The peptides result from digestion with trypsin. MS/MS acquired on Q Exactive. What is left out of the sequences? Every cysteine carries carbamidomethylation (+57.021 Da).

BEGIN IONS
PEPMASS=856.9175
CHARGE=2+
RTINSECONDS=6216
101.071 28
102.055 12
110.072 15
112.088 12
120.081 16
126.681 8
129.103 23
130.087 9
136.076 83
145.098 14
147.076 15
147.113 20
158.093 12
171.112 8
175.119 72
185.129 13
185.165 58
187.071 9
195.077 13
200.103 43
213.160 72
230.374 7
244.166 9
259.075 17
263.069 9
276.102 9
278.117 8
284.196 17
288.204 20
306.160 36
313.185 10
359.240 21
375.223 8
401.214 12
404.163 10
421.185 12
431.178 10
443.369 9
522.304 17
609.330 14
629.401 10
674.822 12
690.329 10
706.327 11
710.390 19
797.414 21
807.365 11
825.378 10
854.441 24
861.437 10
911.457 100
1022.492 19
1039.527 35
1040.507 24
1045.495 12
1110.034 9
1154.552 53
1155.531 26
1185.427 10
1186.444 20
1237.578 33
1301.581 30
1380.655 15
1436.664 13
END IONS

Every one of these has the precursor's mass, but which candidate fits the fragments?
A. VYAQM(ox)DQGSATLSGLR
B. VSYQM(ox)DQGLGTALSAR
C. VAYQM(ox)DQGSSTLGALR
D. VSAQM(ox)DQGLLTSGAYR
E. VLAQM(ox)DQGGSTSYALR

It is E, VLAQM(ox)DQGGSTSYALR.

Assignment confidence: 0.99
Ions assigned:
101.071 → immonium Q
112.088 → immonium R-NH3
136.076 → immonium Y
158.093 → y1-NH3
175.119 → y1
185.129 → LA internal
185.165 → a2
200.103 → AQ internal
213.160 → b2
263.069 → M(ox)D internal
276.102 → QM(ox) internal
284.196 → b3
288.204 → y2
313.185 → LAQ internal
359.240 → y3
522.304 → y4
609.330 → y5
706.327 → y13-H2O++
710.390 → y6
797.414 → y7
854.441 → y8
911.457 → y9
1022.492 → y10-NH3
1039.527 → y10
1040.507 → b11-CH4SO
1154.552 → y11
1237.578 → y12-CH4SO
1301.581 → y12